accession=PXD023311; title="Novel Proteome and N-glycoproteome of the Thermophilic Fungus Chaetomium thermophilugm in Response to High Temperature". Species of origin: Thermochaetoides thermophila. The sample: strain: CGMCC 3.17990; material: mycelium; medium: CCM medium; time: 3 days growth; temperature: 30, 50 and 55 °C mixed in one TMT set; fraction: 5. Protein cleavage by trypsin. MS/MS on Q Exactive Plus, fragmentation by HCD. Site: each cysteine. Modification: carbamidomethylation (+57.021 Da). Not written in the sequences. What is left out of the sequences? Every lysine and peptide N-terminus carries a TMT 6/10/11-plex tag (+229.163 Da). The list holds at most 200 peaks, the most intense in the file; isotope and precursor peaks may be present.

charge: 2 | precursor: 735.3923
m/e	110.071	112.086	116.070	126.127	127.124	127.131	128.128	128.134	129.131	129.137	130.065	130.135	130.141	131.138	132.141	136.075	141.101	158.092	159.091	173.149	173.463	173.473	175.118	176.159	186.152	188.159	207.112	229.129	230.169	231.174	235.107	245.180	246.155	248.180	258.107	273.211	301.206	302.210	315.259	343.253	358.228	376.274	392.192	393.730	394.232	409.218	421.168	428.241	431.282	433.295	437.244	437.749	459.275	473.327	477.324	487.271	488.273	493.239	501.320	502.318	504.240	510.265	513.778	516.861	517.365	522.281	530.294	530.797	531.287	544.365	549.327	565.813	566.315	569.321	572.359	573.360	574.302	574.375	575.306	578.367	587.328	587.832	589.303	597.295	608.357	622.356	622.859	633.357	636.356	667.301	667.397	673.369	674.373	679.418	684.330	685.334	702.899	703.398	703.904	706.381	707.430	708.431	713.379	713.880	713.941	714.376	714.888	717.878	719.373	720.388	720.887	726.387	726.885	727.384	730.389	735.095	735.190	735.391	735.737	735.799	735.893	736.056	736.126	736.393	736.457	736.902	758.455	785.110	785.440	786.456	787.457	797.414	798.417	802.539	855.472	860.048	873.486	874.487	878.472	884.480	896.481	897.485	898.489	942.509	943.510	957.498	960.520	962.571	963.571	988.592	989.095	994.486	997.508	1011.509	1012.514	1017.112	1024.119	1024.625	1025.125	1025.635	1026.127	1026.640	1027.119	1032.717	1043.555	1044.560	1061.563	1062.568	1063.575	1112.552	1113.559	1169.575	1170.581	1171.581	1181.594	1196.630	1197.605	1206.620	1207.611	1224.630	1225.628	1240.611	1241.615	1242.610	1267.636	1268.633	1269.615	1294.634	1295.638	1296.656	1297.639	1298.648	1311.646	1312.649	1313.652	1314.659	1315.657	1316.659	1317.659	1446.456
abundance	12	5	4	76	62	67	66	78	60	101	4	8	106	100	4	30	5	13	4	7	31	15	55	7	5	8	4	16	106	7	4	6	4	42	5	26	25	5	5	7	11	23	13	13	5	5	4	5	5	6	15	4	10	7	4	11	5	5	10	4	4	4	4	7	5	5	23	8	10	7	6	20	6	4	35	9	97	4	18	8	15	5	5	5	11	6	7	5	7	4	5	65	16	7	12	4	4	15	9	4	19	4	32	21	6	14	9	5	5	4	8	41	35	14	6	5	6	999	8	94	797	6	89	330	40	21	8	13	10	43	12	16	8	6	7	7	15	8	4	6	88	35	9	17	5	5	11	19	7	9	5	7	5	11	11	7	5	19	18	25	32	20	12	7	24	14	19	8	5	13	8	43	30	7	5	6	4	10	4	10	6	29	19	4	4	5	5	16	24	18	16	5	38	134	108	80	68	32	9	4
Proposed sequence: AGTDVISSTYAR, very strong
Elemental formula: C60[13C]4H105N16[15N]O22
Calculated mass: 1468.7725 Da
Matched intensity: 69%
From protein: Uncharacterized protein (CTHT_0007580, G0RYR1)
Species: Chaetomium thermophilum
Precursor neutral mass: 1468.770 Da
Order taken from the database: none
Peak identities: 112.086 immonium R-NH3, 126.127 reporter, 127.124 reporter, 127.131 reporter, 128.128 reporter, 128.134 reporter, 129.131 reporter, 129.137 reporter, 130.135 reporter, 130.141 reporter, 131.138 reporter, 132.141 reporter iso1, 136.075 immonium Y, 158.092 y1-NH3, 175.118 y1, 207.112 int YA-CO, 229.129 y2-NH3, 230.169 cleaved tag, 231.174 cleaved tag iso1, 235.107 int YA, 246.155 y2, 273.211 a1, 301.206 b1, 302.210 b1 iso1, 358.228 b2, 392.192 y3-NH3, 409.218 y3, 431.282 a3, 459.275 b3, 493.239 y4-NH3, 510.265 y4, 574.302 b4, 575.306 b4 iso1, 597.295 y5, 667.301 y6-NH3, 673.369 b5, 674.373 b5 iso1, 684.330 y6, 685.334 y6 iso1, 726.387 prec-H2O(2+), 726.885 prec-H2O(2+) iso1, 727.384 prec-H2O(2+) iso2, 735.391 prec(2+), 735.893 prec(2+) iso1, 736.393 prec(2+) iso2, 736.902 prec(2+) iso3, 758.455 a6, 786.456 b6, 787.457 b6 iso1, 797.414 y7, 798.417 y7 iso1, 855.472 b7-H2O, 873.486 b7, 874.487 b7 iso1, 878.472 y8-H2O, 896.481 y8, 897.485 y8 iso1, 898.489 y8 iso2, 942.509 b8-H2O, 943.510 b8-H2O iso1, 960.520 b8, 994.486 y9-NH3, 1011.509 y9, 1012.514 y9 iso1, 1043.555 b9-H2O, 1044.560 b9-H2O iso1, 1061.563 b9, 1062.568 b9 iso1, 1063.575 b9 iso2, 1112.552 y10, 1113.559 y10 iso1, 1169.575 y11, 1170.581 y11 iso1, 1171.581 y11 iso2, 1196.630 a10, 1206.620 b10-H2O, 1224.630 b10, 1225.628 b10 iso1